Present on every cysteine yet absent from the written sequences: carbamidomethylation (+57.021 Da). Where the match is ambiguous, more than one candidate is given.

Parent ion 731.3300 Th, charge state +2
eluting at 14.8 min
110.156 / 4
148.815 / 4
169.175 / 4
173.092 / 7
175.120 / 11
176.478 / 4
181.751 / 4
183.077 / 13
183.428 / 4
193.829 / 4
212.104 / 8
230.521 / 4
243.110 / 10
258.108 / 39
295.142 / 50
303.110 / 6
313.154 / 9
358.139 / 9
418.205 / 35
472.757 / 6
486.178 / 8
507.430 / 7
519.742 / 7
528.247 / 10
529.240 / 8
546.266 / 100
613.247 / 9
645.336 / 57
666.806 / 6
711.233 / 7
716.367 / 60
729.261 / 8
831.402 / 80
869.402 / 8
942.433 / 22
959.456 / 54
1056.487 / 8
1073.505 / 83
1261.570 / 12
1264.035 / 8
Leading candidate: Q[+0.9840]AGMNQDAVQNER (prob. 85%)
Molecular formula: C56H92N20O24S
Mass error: +9.6 ppm
Cleavages seen: 11 of 12
Protein match: Photoreceptor-specific nuclear receptor (NR2E3, Q9Y5X4)
Identified fragments:
110.156 / 4 <?>
148.815 / 4 <?>
169.175 / 4 <?>
173.092 / 7 <a2>
175.120 / 11 <y1>
176.478 / 4 <?>
181.751 / 4 <?>
183.077 / 13 <b2-H2O>
183.428 / 4 <?>
193.829 / 4 <?>
212.104 / 8 <?>
230.521 / 4 <?>
243.110 / 10 <int. NQ>
258.108 / 39 <b3>
295.142 / 50 <?>
303.110 / 6 <?>
313.154 / 9 <?>
358.139 / 9 <int. NQD>
418.205 / 35 <y3>
472.757 / 6 <?>
486.178 / 8 <?>
507.430 / 7 <?>
519.742 / 7 <?>
528.247 / 10 <?>
529.240 / 8 <y4-NH3>
546.266 / 100 <y4>
613.247 / 9 <b6-H2O>
645.336 / 57 <y5>
666.806 / 6 <y12++>
711.233 / 7 <?>
716.367 / 60 <y6>
729.261 / 8 <b7-NH3>
831.402 / 80 <y7>
869.402 / 8 <?>
942.433 / 22 <y8-NH3>
959.456 / 54 <y8>
1056.487 / 8 <y9-NH3>
1073.505 / 83 <y9>
1261.570 / 12 <y11>
1264.035 / 8 <?>

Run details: The sample was taken from Homo sapiens. Fragmentation was done with HCD.